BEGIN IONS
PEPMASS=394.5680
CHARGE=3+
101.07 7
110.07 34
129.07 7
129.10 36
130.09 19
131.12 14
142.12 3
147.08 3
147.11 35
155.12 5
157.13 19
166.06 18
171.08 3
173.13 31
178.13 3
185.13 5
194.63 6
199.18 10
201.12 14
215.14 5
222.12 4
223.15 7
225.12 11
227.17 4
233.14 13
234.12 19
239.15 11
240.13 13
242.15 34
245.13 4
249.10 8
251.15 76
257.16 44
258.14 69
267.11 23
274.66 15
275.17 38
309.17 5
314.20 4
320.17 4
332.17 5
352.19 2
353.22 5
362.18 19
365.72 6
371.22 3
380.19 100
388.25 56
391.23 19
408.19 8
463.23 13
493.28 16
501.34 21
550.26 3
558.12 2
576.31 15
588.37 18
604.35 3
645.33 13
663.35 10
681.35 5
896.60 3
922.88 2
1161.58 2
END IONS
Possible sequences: {"IHELTSLIQK": 0.99}
PTMs: none
Molecular formula: C53H92N14O16
Theoretical neutral mass: 1180.6816 Da
Error: +0.5 ppm
Matched intensity: 74%
Cleavages seen: 8 of 9
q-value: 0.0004
Protein: Small ribosomal subunit protein uS3 (DASC09_042380, A0AAV5QRY9)
Precursor neutral mass: 1180.682 Da
Order taken from the database: I1-H2
Peak labels: 101.07 -> imm(Q), 110.07 -> imm(H), 129.10 -> y1-H2O, 130.09 -> y1-NH3, 147.11 -> y1, 173.13 -> int(SL-CO), 194.63 -> y3++, 199.18 -> int(LI-CO), 201.12 -> int(SL), 215.14 -> int(LT), 223.15 -> a2, 227.17 -> int(LI), 242.15 -> int(IQ), 249.10 -> int(HE-H2O), 251.15 -> b2, 257.16 -> y2-H2O, 258.14 -> y2-NH3, 267.11 -> int(HE), 275.17 -> y2, 314.20 -> int(SLI), 332.17 -> b6-H2O++, 352.19 -> a3, 362.18 -> b3-H2O, 380.19 -> b3, 388.25 -> y3, 493.28 -> b4, 501.34 -> y4, 576.31 -> b5-H2O, 588.37 -> y5, 663.35 -> b6-H2O

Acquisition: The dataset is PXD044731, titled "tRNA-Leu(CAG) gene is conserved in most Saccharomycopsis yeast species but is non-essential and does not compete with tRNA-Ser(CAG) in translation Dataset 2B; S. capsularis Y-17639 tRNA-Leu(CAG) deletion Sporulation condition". The sample originates from Saccharomycopsis capsularis. The sample: strain: NRRL Y-17639; genotype: tRNA-Leu(CAG) deletion; material: cells; treatment: sporulation condition; medium: YM agar; time: 24 days at 25 °C. Digestion protease: trypsin. What were the spectra measured on? Q Exactive. These are deconvoluted peaks, so an ion of higher charge, the precursor included, can appear at its 1+ m/z.